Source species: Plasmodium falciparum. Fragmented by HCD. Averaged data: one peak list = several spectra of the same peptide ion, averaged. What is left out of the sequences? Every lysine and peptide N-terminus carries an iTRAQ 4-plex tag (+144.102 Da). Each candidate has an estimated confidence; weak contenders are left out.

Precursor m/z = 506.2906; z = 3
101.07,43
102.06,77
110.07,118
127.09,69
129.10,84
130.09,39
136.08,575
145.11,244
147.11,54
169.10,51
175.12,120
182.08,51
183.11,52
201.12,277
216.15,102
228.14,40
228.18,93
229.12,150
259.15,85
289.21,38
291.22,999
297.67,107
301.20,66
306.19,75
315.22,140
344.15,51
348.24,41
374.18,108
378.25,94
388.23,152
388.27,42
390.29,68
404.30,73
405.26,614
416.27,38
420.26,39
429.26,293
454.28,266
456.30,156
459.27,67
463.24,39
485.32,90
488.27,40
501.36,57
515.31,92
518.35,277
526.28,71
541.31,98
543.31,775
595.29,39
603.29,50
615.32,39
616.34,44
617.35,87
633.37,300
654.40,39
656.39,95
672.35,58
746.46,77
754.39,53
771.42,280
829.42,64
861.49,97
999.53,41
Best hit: AVNNIDIDINK (high)
PTMs: only the fixed ones | Bonds covered: 10 of 10 | From protein: GMP synthase [glutamine-hydrolyzing] (GMPS, Q8IJR9) | Location: 350-360 | Taxon: Plasmodium falciparum | Order not shown by the fragments: none
Labelled peaks:
291.22 → y1
543.31 → b4
405.26 → y2
633.37 → y4
429.26 → b3
771.42 → b6
518.35 → y3
201.12 → int ID-CO
145.11 → intact tag
388.23 → y2-NH3
229.12 → int ID
315.22 → b2
216.15 → b1
861.49 → y6
656.39 → b5
515.31 → a4
746.46 → y5
526.28 → b4-NH3
754.39 → b6-NH3
344.15 → int DID
999.53 → b8
228.14 → int NI